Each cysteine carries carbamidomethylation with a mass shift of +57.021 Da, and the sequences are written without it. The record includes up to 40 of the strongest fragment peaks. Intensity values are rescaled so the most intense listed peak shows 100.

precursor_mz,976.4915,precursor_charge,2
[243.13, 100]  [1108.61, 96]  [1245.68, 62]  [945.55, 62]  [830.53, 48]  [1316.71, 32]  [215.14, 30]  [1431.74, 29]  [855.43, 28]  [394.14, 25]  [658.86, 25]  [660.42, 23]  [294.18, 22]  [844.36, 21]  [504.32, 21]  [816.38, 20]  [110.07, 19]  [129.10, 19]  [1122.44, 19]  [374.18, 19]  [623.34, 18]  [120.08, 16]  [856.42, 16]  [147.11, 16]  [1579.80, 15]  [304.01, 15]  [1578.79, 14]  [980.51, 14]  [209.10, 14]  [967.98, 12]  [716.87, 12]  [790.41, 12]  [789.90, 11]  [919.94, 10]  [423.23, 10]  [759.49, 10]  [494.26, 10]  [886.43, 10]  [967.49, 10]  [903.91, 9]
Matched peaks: 110.07 -> Imm-H | 120.08 -> Imm-F | 129.10 -> y(1)-H2O | 147.11 -> y(1) | 209.10 -> internal-AH | 215.14 -> a(2) | 243.13 -> b(2) | 294.18 -> y(2) | 374.18 -> b(3) | 394.14 -> internal-MFD | 504.32 -> y(4) | 623.34 -> y(10)++ | 658.86 -> y(11)++ | 660.42 -> y(5) | 759.49 -> y(6) | 789.90 -> y(13)++ | 790.41 -> y(13)++ M+1 | 830.53 -> y(7) | 844.36 -> b(7) | 855.43 -> y(14)++ | 919.94 -> y(15)++ | 945.55 -> y(8) | 967.49 -> precursor-H2O++ | 967.98 -> precursor-NH3++ | 1108.61 -> y(9) | 1122.44 -> b(9) | 1245.68 -> y(10) | 1316.71 -> y(11) | 1431.74 -> y(12) | 1578.79 -> y(13) | 1579.80 -> y(13) M+1
Proposed peptide: IEMFDAHYDAVRPIFK - 99%
Modified residues: none
Mass error: +1.1 ppm
Intensity explained: 88%
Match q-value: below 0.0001

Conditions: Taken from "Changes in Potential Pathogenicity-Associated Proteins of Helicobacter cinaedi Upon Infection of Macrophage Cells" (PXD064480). The specimen is from Helicobacter cinaedi CCUG 18818 = ATCC BAA-847. Sample details: strain: ATCC BAA-847. The peptides come from proteins digested with trypsin. The spectra were recorded on Q Exactive HF.